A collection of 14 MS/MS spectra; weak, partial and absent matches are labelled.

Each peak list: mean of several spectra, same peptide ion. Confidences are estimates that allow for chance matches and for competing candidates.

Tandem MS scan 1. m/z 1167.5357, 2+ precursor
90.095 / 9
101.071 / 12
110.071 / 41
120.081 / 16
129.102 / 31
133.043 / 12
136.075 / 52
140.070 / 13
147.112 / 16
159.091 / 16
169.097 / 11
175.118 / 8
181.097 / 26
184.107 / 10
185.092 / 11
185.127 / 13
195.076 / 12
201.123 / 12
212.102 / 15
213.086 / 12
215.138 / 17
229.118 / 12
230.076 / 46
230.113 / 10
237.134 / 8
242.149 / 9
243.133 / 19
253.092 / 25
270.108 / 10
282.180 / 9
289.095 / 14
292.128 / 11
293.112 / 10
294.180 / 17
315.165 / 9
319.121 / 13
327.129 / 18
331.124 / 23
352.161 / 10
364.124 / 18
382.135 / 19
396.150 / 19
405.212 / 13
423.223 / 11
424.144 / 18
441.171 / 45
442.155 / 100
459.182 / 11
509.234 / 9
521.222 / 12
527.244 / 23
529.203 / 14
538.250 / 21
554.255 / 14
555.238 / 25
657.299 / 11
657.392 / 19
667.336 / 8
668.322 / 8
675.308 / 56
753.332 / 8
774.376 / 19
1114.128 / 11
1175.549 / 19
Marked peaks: a1 101.07; imm. H 110.07; imm. F 120.08; y1-H2O 129.10; imm. C(cam) 133.04; y1 147.11; imm. W 159.09; int. DI-CO 201.12; b2-H2O 212.10; b2-NH3 213.09; int. DI 229.12; int. GGD 230.08; b2 230.11; int. VH 237.13; int. HD 253.09; b3-NH3 270.11; int. GAC[Carbamidomethyl] 289.10; y2 294.18; b4-NH3 327.13; int. TGGD 331.12; int. VHD 352.16; int. HDE-H2O 364.12; int. HDE 382.14; y3-H2O 405.21; y3 423.22; b5-H2O 441.17; b5-NH3 442.16; b5 459.18; y4-NH3 521.22; int. HDEF 529.20; y4 538.25; b6-H2O 554.26; b6-NH3 555.24; y5-H2O 657.30; b7-H2O 667.34; b7-NH3 668.32; y5 675.31; y6 774.38; y10 1175.55
Best candidate: QTGGDILC[Carbamidomethyl]WQGAC[Carbamidomethyl]IVHDEFK
Reliability: strong, 90%
Order taken from the database: Q1-T2, G3-D5, I6-Q10, G11-I14

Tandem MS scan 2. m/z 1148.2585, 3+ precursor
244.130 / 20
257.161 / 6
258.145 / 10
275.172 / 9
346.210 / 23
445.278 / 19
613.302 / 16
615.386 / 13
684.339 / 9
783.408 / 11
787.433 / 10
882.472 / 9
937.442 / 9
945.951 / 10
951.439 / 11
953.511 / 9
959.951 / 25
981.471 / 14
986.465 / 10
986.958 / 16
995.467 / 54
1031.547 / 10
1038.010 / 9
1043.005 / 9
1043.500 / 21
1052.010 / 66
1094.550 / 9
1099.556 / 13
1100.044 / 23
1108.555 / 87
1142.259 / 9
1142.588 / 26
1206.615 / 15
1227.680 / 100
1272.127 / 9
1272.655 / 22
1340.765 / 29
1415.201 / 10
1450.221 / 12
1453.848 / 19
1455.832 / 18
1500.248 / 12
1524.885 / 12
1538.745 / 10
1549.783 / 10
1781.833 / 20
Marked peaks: y2-H2O 257.16; y2-NH3 258.15; y2 275.17; y3 346.21; y4 445.28; int. PVMLGD 613.30; y6 615.39; y8 787.43; b18-NH3++ 951.44; b18++ 959.95; b19-H2O++ 986.47; b19-NH3++ 986.96; b19++ 995.47; b20-H2O++ 1043.01; b20-NH3++ 1043.50; b20++ 1052.01; b21-H2O++ 1099.56; b21-NH3++ 1100.04; b21++ 1108.56; prec-H2O+++ 1142.26; prec-NH3+++ 1142.59; b23++ 1206.62; y12 1227.68; b24++ 1272.13; y13 1340.77; b28++ 1450.22; y14 1453.85; y15 1524.89; b14 1538.75; b17 1781.83
Best candidate: QFREQMSAAGFTLAGADHAIIPVMLGDAVVAQK
Reliability: strong, 90%
Order taken from the database: Q1-A14, G15-D17, P22-V23, G26-D27, Q32-K33

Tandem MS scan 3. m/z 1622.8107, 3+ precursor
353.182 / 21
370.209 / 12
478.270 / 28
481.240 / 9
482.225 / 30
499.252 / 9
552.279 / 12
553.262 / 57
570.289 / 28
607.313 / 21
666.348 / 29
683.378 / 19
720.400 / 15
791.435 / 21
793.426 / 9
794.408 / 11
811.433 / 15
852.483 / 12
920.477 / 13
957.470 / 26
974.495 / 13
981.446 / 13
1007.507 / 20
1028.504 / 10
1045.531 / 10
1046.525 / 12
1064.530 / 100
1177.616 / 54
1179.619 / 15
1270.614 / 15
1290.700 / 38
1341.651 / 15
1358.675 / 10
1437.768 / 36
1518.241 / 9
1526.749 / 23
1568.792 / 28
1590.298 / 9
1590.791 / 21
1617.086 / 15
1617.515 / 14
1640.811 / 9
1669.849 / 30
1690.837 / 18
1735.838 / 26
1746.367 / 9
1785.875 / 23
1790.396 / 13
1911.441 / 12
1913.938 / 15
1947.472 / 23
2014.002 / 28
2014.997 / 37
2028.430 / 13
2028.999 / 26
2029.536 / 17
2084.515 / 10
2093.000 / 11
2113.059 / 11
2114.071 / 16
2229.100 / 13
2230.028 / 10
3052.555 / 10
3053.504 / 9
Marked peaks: b3-NH3 353.18; b3 370.21; y4 478.27; b4-H2O 481.24; b4-NH3 482.23; b4 499.25; b5-H2O 552.28; b5-NH3 553.26; b5 570.29; y5 607.31; b6-NH3 666.35; b6 683.38; y6 720.40; y7 791.44; b7-H2O 793.43; b7-NH3 794.41; b7 811.43; y8 920.48; b8-NH3 957.47; b8 974.50; y9 1007.51; b9-NH3 1028.50; b9 1045.53; y10-H2O 1046.53; y10 1064.53; y11 1177.62; b11-H2O 1270.61; y12 1290.70; b12-H2O 1341.65; y13 1437.77; y28++ 1590.30; b28-NH3++ 1590.79; y15 1669.85; y34++ 1911.44; y18 2014.00; y18 13C 2015.00; y19 2113.06; y19 13C 2114.07
Best candidate: QIQEALQYAN[Deamidated]QAQVTKPQIQQTQDVTQDTMFLLGSEALESMIK
Reliability: strong, 95%
Order taken from the database: Q1-Q3, N10-T15, K16-D24, T26-D28, T29-M30, S40-K43

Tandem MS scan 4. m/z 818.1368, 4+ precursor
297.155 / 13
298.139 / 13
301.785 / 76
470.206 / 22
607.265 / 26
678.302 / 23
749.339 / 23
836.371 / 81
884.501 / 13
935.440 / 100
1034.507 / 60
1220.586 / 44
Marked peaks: b3-H2O 297.16; b3-NH3 298.14; y3 470.21; y4 607.27; y5 678.30; y6 749.34; y7 836.37; y8 935.44; y9 1034.51; y10 1220.59
Best candidate: QVSLNSGYHFC[Carbamidomethyl]GGSLINSQWVVSAAHC[Carbamidomethyl]YK
Reliability: strong, 90%
Order taken from the database: Q1-Q19, C27-K29

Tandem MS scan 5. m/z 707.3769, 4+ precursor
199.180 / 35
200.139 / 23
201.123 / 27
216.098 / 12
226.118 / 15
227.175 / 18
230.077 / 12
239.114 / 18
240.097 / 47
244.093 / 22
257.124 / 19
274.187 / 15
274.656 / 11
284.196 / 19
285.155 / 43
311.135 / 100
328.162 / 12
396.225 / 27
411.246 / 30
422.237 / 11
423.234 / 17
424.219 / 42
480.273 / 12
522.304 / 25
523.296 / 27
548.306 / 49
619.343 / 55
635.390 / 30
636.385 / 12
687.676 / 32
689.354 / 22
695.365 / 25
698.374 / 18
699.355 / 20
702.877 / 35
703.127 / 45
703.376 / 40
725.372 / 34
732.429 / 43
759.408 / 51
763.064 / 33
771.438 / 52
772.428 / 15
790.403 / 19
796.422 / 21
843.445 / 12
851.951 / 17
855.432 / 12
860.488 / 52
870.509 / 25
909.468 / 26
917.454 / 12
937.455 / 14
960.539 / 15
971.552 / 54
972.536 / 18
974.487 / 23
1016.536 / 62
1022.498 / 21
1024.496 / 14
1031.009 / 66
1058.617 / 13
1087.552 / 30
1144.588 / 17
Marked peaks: int. LI-CO 199.18; int. AK 200.14; int. NE-CO 216.10; int. LI 227.18; int. DN 230.08; b2-H2O 239.11; b2-NH3 240.10; int. NE 244.09; b2 257.12; y2 274.19; y4++ 274.66; int. ALV 284.20; b3-NH3 311.14; b3 328.16; y3 411.25; y7-NH3++ 422.24; b4-H2O 423.23; b4-NH3 424.22; b5-H2O 522.30; y4 548.31; y5 619.34; b6-H2O 635.39; b6-H2O 13C 636.39; y18+++ 687.68; y12++ 695.37; prec-H2O++++ 702.88; prec-NH3++++ 703.13; prec-NH3++++ 13C 703.38; y19+++ 725.37; y6 732.43; y13++ 759.41; y20+++ 763.06; y15++ 851.95; y7 860.49; y16++ 909.47; y18-NH3++ 1022.50; y18++ 1031.01; y9 1058.62; y19++ 1087.55
Best candidate: QQALVLINEDNAKSEDVVQLAHHVR
Reliability: very strong, 99%
Order taken from the database: L4-V5, N8-E9, N11-A12, S14-D16, V24-R25

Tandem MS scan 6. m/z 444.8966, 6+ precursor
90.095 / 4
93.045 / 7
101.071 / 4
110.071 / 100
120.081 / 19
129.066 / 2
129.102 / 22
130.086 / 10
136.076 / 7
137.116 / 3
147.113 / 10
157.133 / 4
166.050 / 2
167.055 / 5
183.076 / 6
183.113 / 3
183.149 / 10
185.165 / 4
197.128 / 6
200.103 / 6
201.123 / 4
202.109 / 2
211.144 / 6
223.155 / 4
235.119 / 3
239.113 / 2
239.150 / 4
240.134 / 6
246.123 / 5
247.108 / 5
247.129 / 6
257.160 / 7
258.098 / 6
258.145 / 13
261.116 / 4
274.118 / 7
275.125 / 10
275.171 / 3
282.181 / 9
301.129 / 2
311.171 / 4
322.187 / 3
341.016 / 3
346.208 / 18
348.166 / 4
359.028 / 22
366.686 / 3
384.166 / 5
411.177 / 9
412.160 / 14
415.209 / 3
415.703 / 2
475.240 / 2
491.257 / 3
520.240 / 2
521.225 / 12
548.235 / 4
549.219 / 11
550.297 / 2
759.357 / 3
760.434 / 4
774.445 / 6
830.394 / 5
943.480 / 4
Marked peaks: a1 101.07; imm. H 110.07; imm. F 120.08; y1-H2O 129.10; y1-NH3 130.09; imm. Y 136.08; y1 147.11; int. PL-CO 183.15; int. AQ 200.10; int. PL 211.14; int. HP 235.12; int. HT 239.11; int. HH-CO 247.13; y2-H2O 257.16; y2-NH3 258.15; b2-H2O 274.12; int. HH 275.13; y2 275.17; int. PLA 282.18; int. YH 301.13; y8+++ 322.19; y3 346.21; b3-H2O 411.18; b3-NH3 412.16; b7-H2O++ 415.21; b7-NH3++ 415.70; b4-H2O 548.24; b4-NH3 549.22; b6-NH3 759.36; b7-NH3 830.39; b8-NH3 943.48
Best candidate: QYHHPLAIHLDHHTKFDDIAQK
Reliability: weak, 60%

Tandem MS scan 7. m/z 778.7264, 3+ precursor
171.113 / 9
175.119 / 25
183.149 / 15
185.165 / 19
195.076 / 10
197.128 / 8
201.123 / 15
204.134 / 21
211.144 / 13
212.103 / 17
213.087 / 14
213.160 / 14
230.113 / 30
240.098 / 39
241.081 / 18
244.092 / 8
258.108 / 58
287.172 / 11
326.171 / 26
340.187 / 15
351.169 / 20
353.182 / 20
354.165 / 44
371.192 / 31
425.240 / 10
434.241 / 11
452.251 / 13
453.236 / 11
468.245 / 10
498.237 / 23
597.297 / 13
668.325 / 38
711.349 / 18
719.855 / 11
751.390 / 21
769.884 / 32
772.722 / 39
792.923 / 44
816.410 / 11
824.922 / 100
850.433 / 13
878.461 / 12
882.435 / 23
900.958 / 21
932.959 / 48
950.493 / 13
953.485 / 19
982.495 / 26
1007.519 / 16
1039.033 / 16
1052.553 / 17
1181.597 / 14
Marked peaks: int. PL-CO 183.15; int. IV-CO 185.17; int. VT 201.12; y2 204.13; int. PL 211.14; int. DP 213.09; int. IV 213.16; a2 230.11; b2-H2O 240.10; b2-NH3 241.08; b2 258.11; y3-CH4SO 287.17; int. DPL 326.17; int. PLE 340.19; y3 351.17; b3-H2O 353.18; b3-NH3 354.17; b3 371.19; y4-CH4SO 434.24; b4-H2O 452.25; b4-NH3 453.24; int. PLEQ 468.25; y4 498.24; b6-H2O 668.33; y6 711.35; y12++ 719.86; prec-H2O+++ 772.72; y14-CH4SO++ 792.92; y14-NH3++ 816.41; y14++ 824.92; y15-CH4SO++ 850.43; b8-H2O 878.46; y15++ 882.44; y16-CH4SO++ 900.96; y16++ 932.96; y17-CH4SO++ 950.49; y8 953.49; y17++ 982.50; y18++ 1039.03; y9 1052.55; y10 1181.60
Best candidate: QEIVTDPLEQEVNKNVFM[Oxidation]GK
Reliability: very strong, 99%
Order taken from the database: Q1-E2, P7-L8, E9-Q10, N13-K14, N15-V16, G19-K20

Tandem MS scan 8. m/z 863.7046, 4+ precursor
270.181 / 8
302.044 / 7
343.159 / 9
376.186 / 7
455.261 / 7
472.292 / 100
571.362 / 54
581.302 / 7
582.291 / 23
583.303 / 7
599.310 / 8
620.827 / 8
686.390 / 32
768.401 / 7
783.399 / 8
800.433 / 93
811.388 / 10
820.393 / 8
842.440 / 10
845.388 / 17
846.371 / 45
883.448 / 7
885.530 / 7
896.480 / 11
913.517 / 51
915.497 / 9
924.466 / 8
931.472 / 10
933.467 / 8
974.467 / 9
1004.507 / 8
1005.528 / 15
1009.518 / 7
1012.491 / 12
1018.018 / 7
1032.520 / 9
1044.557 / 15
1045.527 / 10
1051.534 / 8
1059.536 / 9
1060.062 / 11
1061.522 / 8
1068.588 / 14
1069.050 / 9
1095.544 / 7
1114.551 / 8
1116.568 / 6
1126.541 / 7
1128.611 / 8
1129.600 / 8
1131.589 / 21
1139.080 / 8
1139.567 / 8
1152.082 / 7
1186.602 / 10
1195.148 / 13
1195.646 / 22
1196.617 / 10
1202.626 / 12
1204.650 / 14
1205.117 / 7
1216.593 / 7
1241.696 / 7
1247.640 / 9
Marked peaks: int. LND 343.16; y4-NH3 455.26; y4 472.29; y5 571.36; b6-H2O 582.29; b6-H2O 13C 583.30; y6 686.39; y7-NH3 783.40; y7 800.43; y8-NH3 896.48; y8 913.52; y17++ 915.50; b17-H2O++ 924.47; b19-H2O++ 1009.52; y9 1044.56; b20-H2O++ 1060.06; b10-NH3 1068.59; b20++ 1069.05; y10-NH3 1114.55; y10 1131.59; b23-H2O++ 1195.65; y11 1202.63; b23++ 1204.65
Best candidate: QVGSN[Deamidated]IKPFLYTAAMDKGLTLASMLNDVPISR
Reliability: strong, 90%
Order taken from the database: Q1-M15, D16-T20, P29-R32

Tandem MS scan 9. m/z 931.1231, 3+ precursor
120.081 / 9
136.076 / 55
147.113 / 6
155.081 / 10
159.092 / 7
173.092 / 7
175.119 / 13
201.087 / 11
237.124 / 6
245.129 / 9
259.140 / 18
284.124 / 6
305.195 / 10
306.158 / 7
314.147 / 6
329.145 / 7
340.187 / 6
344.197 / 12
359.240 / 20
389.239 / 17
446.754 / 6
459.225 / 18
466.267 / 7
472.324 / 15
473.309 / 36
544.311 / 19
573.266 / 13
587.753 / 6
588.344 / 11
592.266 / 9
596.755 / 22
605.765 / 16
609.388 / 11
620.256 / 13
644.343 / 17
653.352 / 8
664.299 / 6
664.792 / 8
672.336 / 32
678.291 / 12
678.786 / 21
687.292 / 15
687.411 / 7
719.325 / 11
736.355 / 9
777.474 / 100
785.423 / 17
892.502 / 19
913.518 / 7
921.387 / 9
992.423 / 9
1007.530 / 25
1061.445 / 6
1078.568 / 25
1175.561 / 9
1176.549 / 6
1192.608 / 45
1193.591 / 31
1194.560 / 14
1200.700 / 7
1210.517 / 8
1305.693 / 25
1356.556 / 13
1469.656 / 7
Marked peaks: imm. Y 136.08; imm. W 159.09; y1 175.12; int. DPA 284.12; y5++ 305.20; int. PAH 306.16; b3 314.15; y3 359.24; y7++ 389.24; y8++ 446.75; y4 472.32; b11-H2O++ 596.76; b11++ 605.77; y5 609.39; b5-NH3 620.26; y12-H2O++ 644.34; y12++ 653.35; b12-H2O++ 678.29; b12-NH3++ 678.79; b12++ 687.29; b6-NH3 719.33; b6 736.36; y7 777.47; y8 892.50; b8-NH3 921.39; b9-NH3 992.42; y9 1007.53; y10 1078.57; y11 1192.61; b11 1210.52; y12 1305.69; b12-NH3 1356.56; b13-NH3 1469.66
Best candidate: QGQWHVSDASNYLLNADDPAHIALR
Reliability: very strong, 99%
Order taken from the database: Q1-Q3, W4-V6, S7-N11, P19-A20, A23-L24

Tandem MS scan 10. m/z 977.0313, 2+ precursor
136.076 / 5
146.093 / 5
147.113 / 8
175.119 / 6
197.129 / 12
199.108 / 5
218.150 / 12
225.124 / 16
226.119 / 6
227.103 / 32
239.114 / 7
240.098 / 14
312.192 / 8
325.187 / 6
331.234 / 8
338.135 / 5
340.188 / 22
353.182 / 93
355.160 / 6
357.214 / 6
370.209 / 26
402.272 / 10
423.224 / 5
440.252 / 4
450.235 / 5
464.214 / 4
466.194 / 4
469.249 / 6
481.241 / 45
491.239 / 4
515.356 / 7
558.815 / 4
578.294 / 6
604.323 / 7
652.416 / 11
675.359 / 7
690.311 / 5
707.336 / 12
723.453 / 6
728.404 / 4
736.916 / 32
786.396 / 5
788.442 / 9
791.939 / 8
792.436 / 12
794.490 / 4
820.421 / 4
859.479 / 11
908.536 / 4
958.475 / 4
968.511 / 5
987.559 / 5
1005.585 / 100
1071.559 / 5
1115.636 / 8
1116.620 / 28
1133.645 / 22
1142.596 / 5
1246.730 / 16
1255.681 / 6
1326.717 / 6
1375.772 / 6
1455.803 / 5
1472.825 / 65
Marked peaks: y1 147.11; a2 197.13; int. PE-CO 199.11; y2 218.15; b2 225.12; int. QP 226.12; int. PE 227.10; a3 325.19; y3 331.23; int. PEI 340.19; b3 353.18; int. QPE 355.16; int. LQQ 370.21; y4 402.27; b4-NH3 464.21; b4 481.24; int. PNAAH 491.24; y5 515.36; y11-NH3++ 558.82; b5 578.29; int. PNAAHL 604.32; y6 652.42; b6-NH3 690.31; b6 707.34; y7 723.45; y14-NH3++ 728.40; y14++ 736.92; y15-H2O++ 791.94; y15-NH3++ 792.44; y8 794.49; b7 820.42; y9 908.54; prec-NH3++ 968.51; y10 1005.59; y11-NH3 1116.62; y11 1133.65; y12 1246.73; y13 1375.77; y14-NH3 1455.80; y14 1472.83
Best candidate: Q[Gln->pyro-Glu]LQQPEIQPNAAHLALAK
Reliability: very strong, 99%
Order taken from the database: Q1-L2

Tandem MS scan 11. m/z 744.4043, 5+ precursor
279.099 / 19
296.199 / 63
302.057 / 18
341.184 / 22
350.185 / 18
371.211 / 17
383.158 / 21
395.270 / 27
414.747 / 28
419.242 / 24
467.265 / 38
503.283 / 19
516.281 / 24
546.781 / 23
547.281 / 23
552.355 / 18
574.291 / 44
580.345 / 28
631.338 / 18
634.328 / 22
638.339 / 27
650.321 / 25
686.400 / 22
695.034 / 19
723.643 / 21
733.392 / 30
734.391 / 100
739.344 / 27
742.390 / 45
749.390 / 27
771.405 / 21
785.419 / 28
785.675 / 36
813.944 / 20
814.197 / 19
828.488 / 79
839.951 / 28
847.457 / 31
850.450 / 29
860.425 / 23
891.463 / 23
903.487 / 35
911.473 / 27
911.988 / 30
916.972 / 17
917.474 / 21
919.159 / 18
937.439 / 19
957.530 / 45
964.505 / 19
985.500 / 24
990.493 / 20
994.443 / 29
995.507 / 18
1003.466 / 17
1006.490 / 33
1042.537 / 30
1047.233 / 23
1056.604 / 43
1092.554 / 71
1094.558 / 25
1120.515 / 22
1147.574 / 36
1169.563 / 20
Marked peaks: b3-H2O 350.19; y8++ 414.75; b4 467.27; a5 552.36; b5 580.35; y8 828.49; b23+++ 850.45; y9 957.53; y10 1056.60
Best candidate: Q[Gln->pyro-Glu]KQVIGVDINQHAVDTINRGEIHIVEPDLASVVK
Reliability: weak, 60%

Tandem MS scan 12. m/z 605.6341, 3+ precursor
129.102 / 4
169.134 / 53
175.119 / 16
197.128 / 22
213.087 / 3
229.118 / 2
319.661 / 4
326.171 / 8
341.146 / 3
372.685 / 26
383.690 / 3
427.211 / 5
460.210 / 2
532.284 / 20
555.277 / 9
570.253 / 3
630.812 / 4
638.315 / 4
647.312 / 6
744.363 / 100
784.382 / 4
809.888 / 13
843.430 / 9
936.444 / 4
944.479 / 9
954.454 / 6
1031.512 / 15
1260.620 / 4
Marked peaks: a2 169.13; y1 175.12; b2 197.13; int. PD 213.09; int. VE 229.12; b3 326.17; y6++ 372.69; int. ETQT 460.21; y4 532.28; b5 555.28; int. PDKND 570.25; y11++ 630.81; b6-H2O 638.32; y5 647.31; y6 744.36; b7 784.38; y14++ 809.89; y7 843.43; y8 944.48; b9-H2O 954.45; y9 1031.51; y11 1260.62
Best candidate: PVETQTQSTVPDKNDR
Reliability: very strong, 99%
Order taken from the database: P1-V2, T4-Q5, T6-Q7, K13-D15

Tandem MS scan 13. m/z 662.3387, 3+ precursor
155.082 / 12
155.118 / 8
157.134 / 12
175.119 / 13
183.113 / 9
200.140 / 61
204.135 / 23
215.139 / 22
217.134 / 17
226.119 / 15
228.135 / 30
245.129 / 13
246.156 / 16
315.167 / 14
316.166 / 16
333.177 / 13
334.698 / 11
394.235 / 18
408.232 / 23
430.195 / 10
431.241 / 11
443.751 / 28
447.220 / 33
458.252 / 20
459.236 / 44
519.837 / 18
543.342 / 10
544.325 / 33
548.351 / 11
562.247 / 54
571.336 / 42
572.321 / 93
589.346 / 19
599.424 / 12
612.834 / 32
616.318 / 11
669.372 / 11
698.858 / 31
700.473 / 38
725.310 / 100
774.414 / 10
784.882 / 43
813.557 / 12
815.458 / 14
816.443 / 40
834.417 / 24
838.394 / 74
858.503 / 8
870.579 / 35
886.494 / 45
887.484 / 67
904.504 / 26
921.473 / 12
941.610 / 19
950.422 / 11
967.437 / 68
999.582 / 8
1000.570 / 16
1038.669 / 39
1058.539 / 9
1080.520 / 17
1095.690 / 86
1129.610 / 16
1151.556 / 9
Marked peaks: y2 204.14; int. PF-CO 217.13; int. PF 245.13; y3-H2O 315.17; int. PFA 316.17; y3 333.18; y4-NH3 430.20; y4 447.22; b4-H2O 459.24; y5 562.25; b5-H2O 572.32; b6-H2O 669.37; y6 725.31; b7-H2O 816.44; y7 838.39; b8-H2O 887.48; y8 967.44; b9-H2O 1000.57; y9 1080.52; b10-H2O 1129.61; y10 1151.56
Best candidate: Q[Deamidated]PLHIPFAIELYDNEGK
Reliability: moderate, 75%
Also possible: QPLHIPFAIELYDN[Deamidated]EGK (very weak, 25%)
The fragments leave the site open.

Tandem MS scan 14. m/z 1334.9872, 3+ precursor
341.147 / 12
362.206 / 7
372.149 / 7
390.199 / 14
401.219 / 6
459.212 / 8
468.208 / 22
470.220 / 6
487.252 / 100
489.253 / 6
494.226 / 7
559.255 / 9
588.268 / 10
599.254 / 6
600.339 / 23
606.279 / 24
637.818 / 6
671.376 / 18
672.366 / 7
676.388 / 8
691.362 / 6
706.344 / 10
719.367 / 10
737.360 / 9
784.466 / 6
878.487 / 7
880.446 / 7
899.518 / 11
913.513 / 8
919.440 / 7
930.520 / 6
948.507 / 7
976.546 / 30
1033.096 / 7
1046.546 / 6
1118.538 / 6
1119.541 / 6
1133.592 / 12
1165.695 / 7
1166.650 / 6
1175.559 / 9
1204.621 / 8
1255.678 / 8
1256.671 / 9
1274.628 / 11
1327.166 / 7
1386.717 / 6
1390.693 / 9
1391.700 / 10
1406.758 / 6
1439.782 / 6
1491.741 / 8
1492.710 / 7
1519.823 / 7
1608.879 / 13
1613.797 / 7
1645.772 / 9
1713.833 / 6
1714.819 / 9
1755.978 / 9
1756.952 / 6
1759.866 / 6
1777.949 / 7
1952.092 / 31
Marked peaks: int. PNE 341.15; int. QAGD 372.15; y3 390.20; b5 468.21; y4-NH3 470.22; y4 487.25; b6 599.25; y5 600.34; b12++ 637.82; y6 671.38; b14++ 737.36; y7 784.47; y8 913.51; b10 1118.54; b10 13C 1119.54; y10 1133.59; b11 1175.56; y11 1204.62; b12 1274.63; y13 1390.69; y13 13C 1391.70; y14 1491.74; b16 1645.77; y33-NH3++ 1759.87
Best candidate: Q[Gln->pyro-Glu]AVEGMKPFFGVQAGDLFIATTGYTGEAGYEIALPNEK
Reliability: strong, 90%
Order taken from the database: Q1-G5, K7-F10, Q13-A14, G15-D16, L17-Y24, G26-E27, G29-Y30, N36-K38

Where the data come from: Sample species: Escherichia coli. MS2 fragmentation method: HCD.